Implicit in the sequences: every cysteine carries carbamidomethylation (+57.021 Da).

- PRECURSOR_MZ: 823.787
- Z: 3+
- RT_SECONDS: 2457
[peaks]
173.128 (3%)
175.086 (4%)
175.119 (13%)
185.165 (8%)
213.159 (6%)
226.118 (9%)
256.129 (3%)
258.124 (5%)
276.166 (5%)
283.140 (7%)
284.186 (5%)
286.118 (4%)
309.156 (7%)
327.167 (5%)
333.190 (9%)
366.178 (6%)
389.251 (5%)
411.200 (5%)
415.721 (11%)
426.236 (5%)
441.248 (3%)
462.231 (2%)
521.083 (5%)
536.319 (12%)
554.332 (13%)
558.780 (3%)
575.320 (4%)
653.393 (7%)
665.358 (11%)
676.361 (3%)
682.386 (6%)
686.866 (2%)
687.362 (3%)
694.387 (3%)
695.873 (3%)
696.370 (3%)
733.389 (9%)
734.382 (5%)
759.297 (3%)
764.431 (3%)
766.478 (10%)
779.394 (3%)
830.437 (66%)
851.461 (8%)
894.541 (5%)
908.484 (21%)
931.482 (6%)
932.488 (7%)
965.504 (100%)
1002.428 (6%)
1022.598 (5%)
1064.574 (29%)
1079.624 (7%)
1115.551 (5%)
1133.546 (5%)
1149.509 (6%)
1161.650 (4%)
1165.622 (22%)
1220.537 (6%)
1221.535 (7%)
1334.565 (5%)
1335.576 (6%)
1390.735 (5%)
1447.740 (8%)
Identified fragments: 175.12 is y1 | 276.17 is y2 | 389.25 is y3 | 536.32 is y4 | 665.36 is y5 | 764.43 is y6 | 851.46 is y7 | 426.24 is y7^2 | 908.48 is y8 | 965.50 is y9 | 1064.57 is y10 | 1165.62 is y11 | 1390.74 is y13 | 695.87 is y13^2 | 1447.74 is y14 | 213.16 is b2 | 653.39 is b7 | 766.48 is b8 | 894.54 is b9 | 1022.60 is b10 | 1079.62 is b11 | 686.87 is y13-H2O^2 | 687.36 is y13-NH3^2 | 694.39 is b14-H2O^2 | 185.17 is a2 | 226.12 is int. PQ | 256.13 is int. PSA | 283.14 is int. QGP | 309.16 is int. PQT-H2O | 327.17 is int. PQT | 411.20 is int. QQGP | 441.25 is int. AIQQ | 696.37 is y13^2+i
ID: VLKGPSAIQQGPQTVGGSVEFITR (almost certain, 99%)
PTMs: none
Calculated mass: 2468.3387 Da
Bonds covered: 17 of 23
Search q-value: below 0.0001
Organism: Myxococcus xanthus
Measured neutral mass: 2468.339 Da

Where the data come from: Source organism: Myxococcus xanthus DK 1622. Recorded for this sample: strain: DK1622 derivative. The digest was prepared with trypsin. MS/MS acquired on Q Exactive.